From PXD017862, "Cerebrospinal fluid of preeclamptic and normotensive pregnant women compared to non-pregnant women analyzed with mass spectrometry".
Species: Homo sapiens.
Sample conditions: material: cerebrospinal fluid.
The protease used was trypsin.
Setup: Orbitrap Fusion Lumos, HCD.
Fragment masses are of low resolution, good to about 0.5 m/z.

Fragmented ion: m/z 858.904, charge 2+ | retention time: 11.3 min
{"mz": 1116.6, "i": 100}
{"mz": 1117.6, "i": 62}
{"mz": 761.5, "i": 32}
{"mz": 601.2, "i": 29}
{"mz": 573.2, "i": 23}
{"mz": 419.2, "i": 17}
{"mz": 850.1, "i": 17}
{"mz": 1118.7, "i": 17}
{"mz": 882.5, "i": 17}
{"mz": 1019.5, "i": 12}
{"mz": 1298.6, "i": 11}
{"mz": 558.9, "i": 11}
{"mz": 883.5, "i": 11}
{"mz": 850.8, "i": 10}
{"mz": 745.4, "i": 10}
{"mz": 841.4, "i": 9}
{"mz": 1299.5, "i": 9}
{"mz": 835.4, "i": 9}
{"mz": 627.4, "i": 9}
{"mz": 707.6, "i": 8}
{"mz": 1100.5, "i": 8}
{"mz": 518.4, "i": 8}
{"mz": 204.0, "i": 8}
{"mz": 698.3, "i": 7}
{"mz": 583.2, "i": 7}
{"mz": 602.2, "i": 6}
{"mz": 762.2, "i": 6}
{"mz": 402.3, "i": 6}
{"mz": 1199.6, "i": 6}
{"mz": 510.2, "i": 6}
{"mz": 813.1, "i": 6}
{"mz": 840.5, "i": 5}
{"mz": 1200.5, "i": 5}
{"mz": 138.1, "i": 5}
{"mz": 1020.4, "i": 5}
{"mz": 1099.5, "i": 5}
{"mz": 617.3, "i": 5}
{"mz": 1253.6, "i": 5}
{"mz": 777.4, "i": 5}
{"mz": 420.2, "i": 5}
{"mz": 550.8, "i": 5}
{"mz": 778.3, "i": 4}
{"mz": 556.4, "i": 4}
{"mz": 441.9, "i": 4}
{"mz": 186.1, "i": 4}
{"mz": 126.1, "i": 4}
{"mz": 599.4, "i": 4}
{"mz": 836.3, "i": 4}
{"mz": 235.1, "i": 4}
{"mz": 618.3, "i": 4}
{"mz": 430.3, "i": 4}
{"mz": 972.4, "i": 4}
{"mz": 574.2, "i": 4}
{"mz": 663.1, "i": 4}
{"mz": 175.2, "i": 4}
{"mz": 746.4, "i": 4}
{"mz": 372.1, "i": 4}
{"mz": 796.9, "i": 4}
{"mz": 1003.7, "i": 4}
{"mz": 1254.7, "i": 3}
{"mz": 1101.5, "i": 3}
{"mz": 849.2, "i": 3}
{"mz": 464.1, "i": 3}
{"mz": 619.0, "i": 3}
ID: unassigned